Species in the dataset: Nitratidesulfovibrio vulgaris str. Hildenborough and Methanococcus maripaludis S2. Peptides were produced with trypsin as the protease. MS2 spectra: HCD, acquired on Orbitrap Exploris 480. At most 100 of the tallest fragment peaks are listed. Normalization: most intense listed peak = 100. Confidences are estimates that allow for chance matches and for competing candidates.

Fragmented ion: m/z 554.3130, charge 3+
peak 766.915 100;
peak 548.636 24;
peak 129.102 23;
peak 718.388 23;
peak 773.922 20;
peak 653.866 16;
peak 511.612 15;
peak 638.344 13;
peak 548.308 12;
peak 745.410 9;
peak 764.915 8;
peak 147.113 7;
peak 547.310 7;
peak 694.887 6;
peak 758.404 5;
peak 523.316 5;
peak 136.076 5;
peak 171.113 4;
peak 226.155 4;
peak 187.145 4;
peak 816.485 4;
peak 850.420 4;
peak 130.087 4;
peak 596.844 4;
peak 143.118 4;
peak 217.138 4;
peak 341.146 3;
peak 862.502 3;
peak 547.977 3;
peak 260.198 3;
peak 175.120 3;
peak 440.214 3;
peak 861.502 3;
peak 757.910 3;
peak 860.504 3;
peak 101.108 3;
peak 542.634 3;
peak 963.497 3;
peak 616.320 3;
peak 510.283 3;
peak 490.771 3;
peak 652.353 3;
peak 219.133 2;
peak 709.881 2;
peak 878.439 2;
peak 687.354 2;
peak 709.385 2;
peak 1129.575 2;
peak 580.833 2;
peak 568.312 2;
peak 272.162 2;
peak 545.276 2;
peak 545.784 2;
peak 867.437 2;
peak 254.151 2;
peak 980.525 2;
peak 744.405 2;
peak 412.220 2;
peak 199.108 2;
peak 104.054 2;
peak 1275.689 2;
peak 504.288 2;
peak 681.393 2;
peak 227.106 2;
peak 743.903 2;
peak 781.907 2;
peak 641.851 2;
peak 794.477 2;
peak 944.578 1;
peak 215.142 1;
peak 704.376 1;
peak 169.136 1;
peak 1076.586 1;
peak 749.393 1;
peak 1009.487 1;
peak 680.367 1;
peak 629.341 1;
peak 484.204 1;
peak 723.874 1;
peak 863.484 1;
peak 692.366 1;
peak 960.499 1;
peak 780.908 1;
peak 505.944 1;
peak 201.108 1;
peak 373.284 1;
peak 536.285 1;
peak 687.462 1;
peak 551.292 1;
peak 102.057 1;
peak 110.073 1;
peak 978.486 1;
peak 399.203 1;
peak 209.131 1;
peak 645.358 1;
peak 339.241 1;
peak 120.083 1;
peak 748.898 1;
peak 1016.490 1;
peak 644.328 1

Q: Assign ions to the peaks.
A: {"175.120": "y1", "704.376": "y6", "867.437": "y7", "980.525": "y8", "490.771": "y8(2+)", "547.310": "y9(2+)", "596.844": "y10(2+)", "653.866": "y11(2+)", "718.388": "y12(2+)", "766.915": "y13(2+)", "511.612": "y13(3+)", "226.155": "b2", "568.312": "b5", "681.393": "b6", "794.477": "b7", "743.903": "b13(2+)", "616.320": "y5-NH3", "687.354": "y6-NH3", "850.420": "y7-NH3", "963.497": "y8-NH3", "1076.586": "y9-NH3", "645.358": "y11-NH3(2+)", "709.385": "y12-H2O(2+)", "709.881": "y12-NH3(2+)", "757.910": "y13-H2O(2+)", "758.404": "y13-NH3(2+)", "209.131": "b2-NH3", "101.108": "a1", "548.308": "precursor-H2O(3+)", "548.636": "precursor-NH3(3+)", "341.146": "internal PEN", "440.214": "internal PENV", "102.057": "E immonium", "136.076": "Y immonium", "744.405": "b13(2+) isotope"}

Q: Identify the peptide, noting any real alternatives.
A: KPENVIIYATSNRR
Match confidence: 0.99
Probable co-eluting peptide: LGTIDDTKEGKEILK/3 at m/z 553.98, with y1 147.113, b2 171.113, y2 260.198, b3 272.162, y3 373.284, y7 816.485, y8 944.578, y11 1275.689